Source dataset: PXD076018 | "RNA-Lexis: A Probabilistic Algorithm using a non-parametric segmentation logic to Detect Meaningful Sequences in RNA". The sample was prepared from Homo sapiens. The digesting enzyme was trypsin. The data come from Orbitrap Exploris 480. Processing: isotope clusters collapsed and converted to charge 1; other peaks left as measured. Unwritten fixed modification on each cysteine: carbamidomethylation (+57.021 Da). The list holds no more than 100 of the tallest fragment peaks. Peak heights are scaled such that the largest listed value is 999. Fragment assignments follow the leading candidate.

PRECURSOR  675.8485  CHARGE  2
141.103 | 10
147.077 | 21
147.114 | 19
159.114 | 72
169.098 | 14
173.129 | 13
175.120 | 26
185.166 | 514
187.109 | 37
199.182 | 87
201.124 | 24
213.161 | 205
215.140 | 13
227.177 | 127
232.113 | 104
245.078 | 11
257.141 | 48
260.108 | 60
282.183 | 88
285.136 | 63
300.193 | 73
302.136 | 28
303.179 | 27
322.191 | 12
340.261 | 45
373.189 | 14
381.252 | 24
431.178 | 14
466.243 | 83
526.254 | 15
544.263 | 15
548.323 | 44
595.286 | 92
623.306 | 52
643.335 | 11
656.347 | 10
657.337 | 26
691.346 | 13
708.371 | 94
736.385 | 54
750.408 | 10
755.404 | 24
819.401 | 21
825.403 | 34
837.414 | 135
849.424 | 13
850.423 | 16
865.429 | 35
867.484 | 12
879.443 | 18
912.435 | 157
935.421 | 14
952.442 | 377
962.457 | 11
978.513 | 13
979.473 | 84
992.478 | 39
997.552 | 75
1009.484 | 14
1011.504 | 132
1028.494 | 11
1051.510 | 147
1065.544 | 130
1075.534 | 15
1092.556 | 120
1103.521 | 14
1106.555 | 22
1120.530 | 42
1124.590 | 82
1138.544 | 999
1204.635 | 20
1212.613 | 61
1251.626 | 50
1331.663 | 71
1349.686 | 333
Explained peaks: y1 = 147.077 | y2 = 303.179 | y3 = 466.243 | y4 = 595.286 | y5 = 708.371 | y6 = 837.414 | y7 = 952.442 | y8 = 1051.510 | y8++ = 526.254 | y9 = 1138.544 | y10 = 1251.626 | b2 = 213.161 | b3 = 300.193 | b6 = 643.335 | b10 = 1204.635 | y5-NH3 = 691.346 | y6-H2O = 819.401 | y7-NH3 = 935.421 | y9-H2O = 1120.530 | b3-H2O = 282.183 | b4-H2O = 381.252 | a2 = 185.166 | int SV-CO = 159.114 | int SV-H2O = 169.098 | int IS-CO = 173.129 | int SV = 187.109 | int IS = 201.124 | int DE = 245.078 | int SVD = 302.136 | int SVDE = 431.178
Potential peptides: {"VISVDELEYRQ": "confident"}
Modified residues: none | Calculated monoisotopic mass: 1349.6827 Da | Mass error: -0.2 ppm | Explained intensity: 58% | Cleavages seen: 10 of 10 | Protein match: Eukaryotic translation initiation factor 4E transporter (EIF4ENIF1, Q9NRA8) | Precursor neutral mass: 1349.682 Da | Order not fixed by the main ion series: none